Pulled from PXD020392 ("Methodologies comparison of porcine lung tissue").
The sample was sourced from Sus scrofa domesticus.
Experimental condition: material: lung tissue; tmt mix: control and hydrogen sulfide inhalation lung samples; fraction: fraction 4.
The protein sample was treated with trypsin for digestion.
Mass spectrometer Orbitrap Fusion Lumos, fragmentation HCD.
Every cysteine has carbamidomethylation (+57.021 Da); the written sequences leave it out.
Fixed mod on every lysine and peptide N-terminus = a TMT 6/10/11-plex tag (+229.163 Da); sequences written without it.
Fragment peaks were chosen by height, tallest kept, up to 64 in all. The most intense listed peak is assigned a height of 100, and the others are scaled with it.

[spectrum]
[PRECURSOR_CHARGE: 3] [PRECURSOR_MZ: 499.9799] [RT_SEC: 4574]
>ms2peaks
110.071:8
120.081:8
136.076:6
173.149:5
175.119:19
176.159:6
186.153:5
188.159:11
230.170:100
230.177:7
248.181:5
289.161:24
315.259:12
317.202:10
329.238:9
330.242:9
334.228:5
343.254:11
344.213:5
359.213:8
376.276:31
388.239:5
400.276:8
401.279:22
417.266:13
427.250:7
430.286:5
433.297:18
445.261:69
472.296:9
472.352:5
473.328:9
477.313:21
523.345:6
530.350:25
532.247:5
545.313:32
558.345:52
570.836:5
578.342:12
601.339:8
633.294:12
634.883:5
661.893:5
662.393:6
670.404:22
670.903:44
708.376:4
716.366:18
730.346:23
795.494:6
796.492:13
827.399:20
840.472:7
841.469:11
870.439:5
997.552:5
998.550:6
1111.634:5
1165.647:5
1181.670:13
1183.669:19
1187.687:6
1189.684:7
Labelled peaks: 376.276 -> y1, 433.297 -> y2, 477.313 -> y4 2+, 578.342 -> y6 2+, 343.254 -> b1, 430.286 -> b2, 545.313 -> b3, 708.376 -> b4, 315.259 -> a1, 136.076 -> Y immonium, 230.170 -> whole tag
Peptide: LSDYKGK - 99%
Calculated monoisotopic mass: 1496.9171 Da; Precursor mass error: +0.5 ppm; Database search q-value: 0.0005; Observed mass: 1496.918 Da; Order not shown by the fragments: none